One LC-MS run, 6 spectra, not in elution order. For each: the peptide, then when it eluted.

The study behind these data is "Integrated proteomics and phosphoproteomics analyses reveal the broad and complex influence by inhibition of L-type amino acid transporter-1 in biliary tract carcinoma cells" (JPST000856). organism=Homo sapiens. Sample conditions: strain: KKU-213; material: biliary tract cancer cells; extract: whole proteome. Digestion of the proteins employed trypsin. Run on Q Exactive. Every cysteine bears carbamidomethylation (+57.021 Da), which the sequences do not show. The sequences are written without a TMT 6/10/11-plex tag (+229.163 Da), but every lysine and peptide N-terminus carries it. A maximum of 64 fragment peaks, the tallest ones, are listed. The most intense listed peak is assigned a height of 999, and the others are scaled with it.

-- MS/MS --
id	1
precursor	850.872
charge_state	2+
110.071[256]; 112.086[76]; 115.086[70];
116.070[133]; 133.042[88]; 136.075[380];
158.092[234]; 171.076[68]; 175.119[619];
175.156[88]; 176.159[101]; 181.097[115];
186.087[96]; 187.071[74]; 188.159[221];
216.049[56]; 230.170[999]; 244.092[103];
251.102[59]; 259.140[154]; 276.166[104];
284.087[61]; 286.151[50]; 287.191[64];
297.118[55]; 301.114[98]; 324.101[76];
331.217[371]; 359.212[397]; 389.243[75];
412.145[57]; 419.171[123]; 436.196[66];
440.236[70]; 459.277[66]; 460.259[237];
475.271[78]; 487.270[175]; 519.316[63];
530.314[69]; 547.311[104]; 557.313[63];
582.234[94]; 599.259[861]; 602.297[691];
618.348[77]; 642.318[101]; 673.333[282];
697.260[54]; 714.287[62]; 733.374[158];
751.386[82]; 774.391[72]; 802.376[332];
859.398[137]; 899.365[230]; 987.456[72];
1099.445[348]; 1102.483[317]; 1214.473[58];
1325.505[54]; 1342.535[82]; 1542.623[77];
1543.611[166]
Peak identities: 175.119 y(1), 276.166 y(2), 436.196 y(3), 599.259 y(4), 714.287 y(5), 899.365 y(7), 1099.445 y(9), 1214.473 y(10), 1342.535 y(11), 359.212 b(1), 487.270 b(2), 602.297 b(3), 673.333 b(4), 802.376 b(5), 859.398 b(6), 987.456 b(7), 1102.483 b(8), 158.092 y(1)-17, 259.140 y(2)-17, 419.171 y(3)-17, 582.234 y(4)-17, 697.260 y(5)-17, 1325.505 y(11)-17, 331.217 a(1), 459.277 a(2), 186.087 internal GQ, 187.071 internal DA, 244.092 internal QD, 301.114 internal GQD, 324.101 internal YC, 112.086 R-17 immonium, 133.042 C(cam) immonium, 136.075 Y immonium, 230.170 cleaved tag
Peptide candidates:
  EQDAEGQDYCTR, probability 99%
Recorded at 46.6 min

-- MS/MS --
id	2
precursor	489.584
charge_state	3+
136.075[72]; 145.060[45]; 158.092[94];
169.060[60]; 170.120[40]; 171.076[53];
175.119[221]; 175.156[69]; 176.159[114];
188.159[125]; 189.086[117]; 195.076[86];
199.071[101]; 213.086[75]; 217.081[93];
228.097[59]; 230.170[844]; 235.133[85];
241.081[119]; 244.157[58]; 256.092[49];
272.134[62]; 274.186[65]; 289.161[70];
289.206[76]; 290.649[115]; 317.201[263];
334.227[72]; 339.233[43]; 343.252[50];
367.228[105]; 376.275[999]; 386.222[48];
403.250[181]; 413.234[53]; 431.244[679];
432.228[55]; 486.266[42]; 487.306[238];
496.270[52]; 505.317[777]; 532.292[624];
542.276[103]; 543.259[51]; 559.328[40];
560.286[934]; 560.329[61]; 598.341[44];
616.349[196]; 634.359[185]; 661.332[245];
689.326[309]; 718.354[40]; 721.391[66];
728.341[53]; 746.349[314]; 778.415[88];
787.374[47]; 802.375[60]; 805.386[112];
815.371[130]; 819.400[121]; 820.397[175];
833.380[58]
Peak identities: 376.275 y(1), 505.317 y(2), 634.359 y(3), 721.391 y(4), 778.415 y(5), 317.201 b(1), 431.244 b(2), 560.286 b(3), 689.326 b(4), 746.349 b(5), 833.380 b(6), 487.306 y(2)-18, 244.157 y(2)-18^2, 616.349 y(3)-18, 413.234 b(2)-18, 542.276 b(3)-18, 543.259 b(3)-17, 728.341 b(5)-18, 815.371 b(6)-18, 289.206 a(1), 403.250 a(2), 532.292 a(3), 661.332 a(4), 718.354 a(5), 805.386 a(6), 145.060 internal GS, 189.086 internal SE-28, 199.071 internal SE-18, 217.081 internal SE, 230.170 cleaved tag
Peptide candidates:
  SNEEGSEEK, probability 99%
Recorded at 39.7 min

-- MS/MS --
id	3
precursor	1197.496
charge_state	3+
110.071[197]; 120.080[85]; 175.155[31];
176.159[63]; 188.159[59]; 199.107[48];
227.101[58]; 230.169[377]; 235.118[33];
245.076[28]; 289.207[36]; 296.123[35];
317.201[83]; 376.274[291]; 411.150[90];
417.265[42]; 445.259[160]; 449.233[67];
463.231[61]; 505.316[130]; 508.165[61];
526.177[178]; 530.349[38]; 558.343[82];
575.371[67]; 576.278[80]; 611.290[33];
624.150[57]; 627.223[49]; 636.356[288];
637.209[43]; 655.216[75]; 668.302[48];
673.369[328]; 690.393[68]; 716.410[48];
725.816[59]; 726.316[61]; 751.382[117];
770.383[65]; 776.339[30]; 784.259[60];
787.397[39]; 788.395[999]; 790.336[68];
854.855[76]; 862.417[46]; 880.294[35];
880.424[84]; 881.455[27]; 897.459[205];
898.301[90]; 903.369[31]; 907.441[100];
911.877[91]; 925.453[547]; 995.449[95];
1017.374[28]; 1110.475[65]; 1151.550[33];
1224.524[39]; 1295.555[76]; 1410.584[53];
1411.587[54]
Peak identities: 376.274 y(1), 505.316 y(2), 636.356 y(3), 751.382 y(4), 880.424 y(5), 995.449 y(6), 1110.475 y(7), 1224.524 y(8), 1295.555 y(9), 1410.584 y(10), 317.201 b(1), 445.259 b(2), 558.343 b(3), 673.369 b(4), 788.395 b(5), 925.453 b(6), 463.231 b(6)^2, 1151.550 b(8), 576.278 b(8)^2, 862.417 y(5)-18, 770.383 b(5)-18, 907.441 b(6)-18, 668.302 b(10)-98^2, 725.816 b(11)-98^2, 790.336 b(12)-98^2, 854.855 b(13)-98^2, 911.877 b(14)-98^2, 289.207 a(1), 417.265 a(2), 530.349 a(3), 897.459 a(6), 199.107 internal PE-28, 227.101 internal PE, 235.118 internal HP, 245.076 internal DE, 624.150 internal PES(+79.97)DD, 110.071 H immonium, 120.080 F immonium, 230.169 cleaved tag, 726.316 b(11)-98^2 isotope, 1411.587 y(10) isotope
Peptide candidates:
  SQLDDHPES(+79.97)DDEENFIDANDDEDMEK, probability 99%
Recorded at 98.8 min

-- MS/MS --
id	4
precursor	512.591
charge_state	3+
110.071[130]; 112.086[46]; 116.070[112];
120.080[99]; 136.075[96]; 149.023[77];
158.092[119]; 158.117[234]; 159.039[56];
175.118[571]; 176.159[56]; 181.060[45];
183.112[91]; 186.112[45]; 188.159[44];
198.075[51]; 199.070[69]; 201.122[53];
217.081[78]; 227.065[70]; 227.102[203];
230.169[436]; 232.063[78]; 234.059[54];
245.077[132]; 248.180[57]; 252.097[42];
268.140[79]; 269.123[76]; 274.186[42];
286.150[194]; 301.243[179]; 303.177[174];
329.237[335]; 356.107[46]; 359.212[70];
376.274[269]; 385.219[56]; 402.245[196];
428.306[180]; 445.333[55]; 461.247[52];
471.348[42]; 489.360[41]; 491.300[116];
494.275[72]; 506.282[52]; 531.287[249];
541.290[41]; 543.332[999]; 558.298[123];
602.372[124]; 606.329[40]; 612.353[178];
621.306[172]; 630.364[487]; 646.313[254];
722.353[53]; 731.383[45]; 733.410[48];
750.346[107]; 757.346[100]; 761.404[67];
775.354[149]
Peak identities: 175.118 y(1), 303.177 y(2), 402.245 y(3), 531.287 y(4), 646.313 y(5), 775.354 y(6), 329.237 b(1), 428.306 b(2), 543.332 b(3), 630.364 b(4), 761.404 b(5), 158.092 y(1)-17, 286.150 y(2)-17, 385.219 y(3)-17, 757.346 y(6)-18, 612.353 b(4)-18, 301.243 a(1), 602.372 a(4), 733.410 a(5), 217.081 internal ED-28, 227.065 internal ED-18, 245.077 internal ED, 112.086 R-17 immonium, 230.169 cleaved tag
Peptide candidates:
  VVDSMEDEVQR, probability 99%
Recorded at 79.6 min

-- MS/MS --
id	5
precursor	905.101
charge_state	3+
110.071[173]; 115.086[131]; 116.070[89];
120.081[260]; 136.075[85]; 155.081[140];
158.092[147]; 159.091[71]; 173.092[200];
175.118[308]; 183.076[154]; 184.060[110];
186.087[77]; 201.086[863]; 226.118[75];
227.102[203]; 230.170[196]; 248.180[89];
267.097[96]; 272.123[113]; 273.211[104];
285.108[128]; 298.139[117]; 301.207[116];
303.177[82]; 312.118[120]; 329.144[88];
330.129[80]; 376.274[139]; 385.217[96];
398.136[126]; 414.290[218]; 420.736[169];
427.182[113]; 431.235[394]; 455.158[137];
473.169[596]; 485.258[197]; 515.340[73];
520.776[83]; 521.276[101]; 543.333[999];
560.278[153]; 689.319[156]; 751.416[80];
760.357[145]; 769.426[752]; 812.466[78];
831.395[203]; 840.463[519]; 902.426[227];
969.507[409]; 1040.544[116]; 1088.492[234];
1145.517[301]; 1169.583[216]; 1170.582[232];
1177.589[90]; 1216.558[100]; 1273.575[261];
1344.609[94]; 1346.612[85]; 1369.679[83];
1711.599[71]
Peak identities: 175.118 y(1), 303.177 y(3), 431.235 y(5), 560.278 y(6), 689.319 y(7), 760.357 y(8), 831.395 y(9), 902.426 y(10), 1088.492 y(12), 1145.517 y(13), 1216.558 y(14), 1273.575 y(15), 1344.609 y(16), 301.207 b(1), 414.290 b(2), 543.333 b(3), 769.426 b(5), 840.463 b(6), 969.507 b(7), 1040.544 b(8), 1169.583 b(9), 158.092 y(1)-17, 751.416 b(5)-18, 273.211 a(1), 515.340 a(3), 812.466 a(6), 173.092 internal EA-28, 183.076 internal EA-18, 186.087 internal GAG, 201.086 internal EA, 227.102 internal EP, 272.123 internal AEA, 298.139 internal PEA, 312.118 internal EAE-18, 329.144 internal AEAG, 330.129 internal EAE, 427.182 internal EPEA, 230.170 cleaved tag, 1170.582 b(9) isotope
Peptide candidates:
  ALEPEAEAEAEAGAGGEAAAEEGAAGR, probability 99%
Recorded at 93.8 min

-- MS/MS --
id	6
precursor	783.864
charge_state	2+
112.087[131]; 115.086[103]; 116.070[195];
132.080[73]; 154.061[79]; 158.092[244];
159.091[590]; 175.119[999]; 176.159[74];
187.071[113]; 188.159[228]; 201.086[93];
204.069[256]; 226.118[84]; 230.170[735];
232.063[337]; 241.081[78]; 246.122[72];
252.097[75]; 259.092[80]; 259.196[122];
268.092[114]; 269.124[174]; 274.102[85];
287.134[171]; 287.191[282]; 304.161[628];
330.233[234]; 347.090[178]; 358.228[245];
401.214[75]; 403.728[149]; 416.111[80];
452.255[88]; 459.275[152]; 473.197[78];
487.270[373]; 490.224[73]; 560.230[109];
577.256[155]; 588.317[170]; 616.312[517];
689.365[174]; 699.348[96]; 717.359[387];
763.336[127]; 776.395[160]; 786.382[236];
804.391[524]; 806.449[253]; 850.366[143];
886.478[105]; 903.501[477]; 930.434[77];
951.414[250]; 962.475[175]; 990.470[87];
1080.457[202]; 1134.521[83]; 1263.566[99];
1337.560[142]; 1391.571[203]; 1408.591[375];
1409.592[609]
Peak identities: 175.119 y(1), 304.161 y(2), 490.224 y(4), 577.256 y(5), 763.336 y(6), 850.366 y(7), 951.414 y(8), 1080.457 y(9), 287.191 b(1), 358.228 b(2), 487.270 b(3), 616.312 b(4), 717.359 b(5), 804.391 b(6), 990.470 b(7), 1134.521 b(9), 1263.566 b(10), 158.092 y(1)-17, 287.134 y(2)-17, 473.197 y(4)-17, 560.230 y(5)-17, 699.348 b(5)-18, 786.382 b(6)-18, 259.196 a(1), 330.233 a(2), 459.275 a(3), 588.317 a(4), 689.365 a(5), 776.395 a(6), 962.475 a(7), 187.071 internal GE, 201.086 internal AE, 241.081 internal EE-18, 259.092 internal EE, 274.102 internal SGE, 112.087 R-17 immonium, 159.091 W immonium, 230.170 cleaved tag
Peptide candidates:
  GAEETSWSGEER, probability 99%
Recorded at 58.6 min